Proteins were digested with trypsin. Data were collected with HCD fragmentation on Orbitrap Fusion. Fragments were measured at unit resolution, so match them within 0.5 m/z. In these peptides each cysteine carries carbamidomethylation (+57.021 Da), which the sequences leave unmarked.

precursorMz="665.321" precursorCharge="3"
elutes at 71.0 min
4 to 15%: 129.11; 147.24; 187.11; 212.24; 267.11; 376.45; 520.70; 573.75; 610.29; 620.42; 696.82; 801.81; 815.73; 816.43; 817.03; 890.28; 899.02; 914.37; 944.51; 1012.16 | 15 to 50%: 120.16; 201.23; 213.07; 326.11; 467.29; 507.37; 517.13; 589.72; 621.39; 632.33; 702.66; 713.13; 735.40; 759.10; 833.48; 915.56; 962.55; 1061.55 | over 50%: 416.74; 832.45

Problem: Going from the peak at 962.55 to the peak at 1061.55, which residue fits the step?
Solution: The match is valine (V): gap 99.00, residue mass 99.07.

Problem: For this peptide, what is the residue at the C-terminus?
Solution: It is lysine (K).

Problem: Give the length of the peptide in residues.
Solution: 18 residues in total.

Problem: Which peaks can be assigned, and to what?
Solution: 147.24 [y1 +K], 507.37 [y5], 620.42 [y6 +I], 735.40 [y7 +D], 832.45 [y8 +P], 416.74 [y8^2+], 467.29 [y9^2+ +T], 517.13 [y10^2+ +V], 632.33 [b5], 962.55 [b8 +WSG], 1061.55 [b9 +V], 129.11 [y1-18], 944.51 [b8-18], 621.39 [b11-18^2+], 267.11 [a2], 120.16 [imm F], 833.48 [y8 isotope]

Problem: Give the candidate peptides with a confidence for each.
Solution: FFAHEWSGVTPDIMSAAK, probability 99%

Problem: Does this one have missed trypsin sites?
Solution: No, none.

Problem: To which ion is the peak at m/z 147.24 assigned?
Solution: At m/z 147.24 the ion is y1, which denotes the last residue (K), charge 1+.